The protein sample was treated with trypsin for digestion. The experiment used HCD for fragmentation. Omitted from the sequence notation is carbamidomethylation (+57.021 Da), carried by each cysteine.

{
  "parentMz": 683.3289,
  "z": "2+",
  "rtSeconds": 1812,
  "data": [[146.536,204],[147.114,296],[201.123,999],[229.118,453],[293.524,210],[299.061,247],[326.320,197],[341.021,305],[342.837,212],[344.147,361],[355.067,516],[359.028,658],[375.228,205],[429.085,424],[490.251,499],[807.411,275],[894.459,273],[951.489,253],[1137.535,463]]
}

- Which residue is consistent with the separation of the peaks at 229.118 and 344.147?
  The separation is 115.029, consistent with aspartate (D) at residue mass 115.027.

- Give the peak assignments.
  147.114,y1
375.228,y3
490.251,y4
807.411,y7
894.459,y8
951.489,y9
1137.535,y11
229.118,b2
344.147,b3
201.123,a2

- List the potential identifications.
  VEDAGSAFVDLDK
Probability: 99%

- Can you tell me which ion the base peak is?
  The signal at m/z 201.123 corresponds to a2, namely the first 2 residues (VE), charge 1+, minus CO.